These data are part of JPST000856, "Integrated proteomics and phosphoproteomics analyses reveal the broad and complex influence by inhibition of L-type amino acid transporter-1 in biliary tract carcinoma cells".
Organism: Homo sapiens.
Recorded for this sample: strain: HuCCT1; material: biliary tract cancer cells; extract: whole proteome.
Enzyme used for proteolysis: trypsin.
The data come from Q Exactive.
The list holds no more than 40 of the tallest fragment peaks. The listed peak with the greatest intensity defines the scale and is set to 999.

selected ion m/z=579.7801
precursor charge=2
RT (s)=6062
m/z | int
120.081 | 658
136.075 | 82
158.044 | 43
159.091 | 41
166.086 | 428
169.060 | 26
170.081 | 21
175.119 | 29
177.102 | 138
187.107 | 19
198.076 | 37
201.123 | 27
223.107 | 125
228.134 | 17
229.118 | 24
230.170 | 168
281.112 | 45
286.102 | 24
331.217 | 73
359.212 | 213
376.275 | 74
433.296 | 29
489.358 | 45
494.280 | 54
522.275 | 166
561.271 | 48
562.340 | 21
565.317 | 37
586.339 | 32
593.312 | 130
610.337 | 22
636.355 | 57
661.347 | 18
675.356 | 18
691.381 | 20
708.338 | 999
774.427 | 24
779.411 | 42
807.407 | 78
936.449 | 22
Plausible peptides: {"(tmt)-Q(deam)YADVEGF": "secure, 99%"}
Mods: a TMT 6/10/11-plex tag on the N-terminus and deamidation on Q1
Molecular formula: C50[13C]4H76N9[15N]O18
Error: +1.1 ppm
Matched intensity: 80%
Backbone bonds with an ion: 7 of 7
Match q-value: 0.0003
Neutral mass: 1157.546 Da
Order taken from the database: none
Identified fragments: imm(F) at 120.081, imm(Y) at 136.075, y1 at 166.086, int(VE-CO) at 201.123, y2 at 223.107, int(VE) at 229.118, cleaved tag at 230.170, a1 at 331.217, b1 at 359.212, a2 at 494.280, b2 at 522.275, a3 at 565.317, b3 at 593.312, b4 at 708.338, a5 at 779.411, b5 at 807.407, b6 at 936.449